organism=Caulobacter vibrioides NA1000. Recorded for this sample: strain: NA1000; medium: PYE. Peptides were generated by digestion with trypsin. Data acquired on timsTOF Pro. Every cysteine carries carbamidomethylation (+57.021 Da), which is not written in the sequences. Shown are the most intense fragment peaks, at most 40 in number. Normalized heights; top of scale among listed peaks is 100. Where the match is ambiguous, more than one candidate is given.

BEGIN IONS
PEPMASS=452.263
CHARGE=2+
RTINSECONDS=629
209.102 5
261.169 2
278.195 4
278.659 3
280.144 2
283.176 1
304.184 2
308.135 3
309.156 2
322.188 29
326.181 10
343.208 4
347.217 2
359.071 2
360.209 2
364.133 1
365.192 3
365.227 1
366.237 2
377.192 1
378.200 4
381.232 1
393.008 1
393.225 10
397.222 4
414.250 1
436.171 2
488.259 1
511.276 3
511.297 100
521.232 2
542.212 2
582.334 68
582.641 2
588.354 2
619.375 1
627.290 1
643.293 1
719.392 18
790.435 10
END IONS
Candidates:
#1 LAHAPAPAR (very strong, 99%)
Chemical formula: C40H66N14O10 | Calculated mass: 902.5086 Da | Matched intensity: 83% | Backbone bonds with an ion: 6 of 8 | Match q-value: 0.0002 | Protein match: Pyruvate kinase (CCNA_02130, A0A0H3C915) | Residues the ladder does not order: P7-R9
Identified fragments: 511.30 = y(5), 582.33 = y(6), 322.19 = b(3), 719.39 = y(7), 326.18 = y(3)-NH3, 790.44 = y(8), 393.23 = b(4), 209.10 = int AH, 343.21 = y(3), 397.22 = y(4)-NH3, 414.25 = y(4), 377.19 = int AHAP, 365.23 = a(4)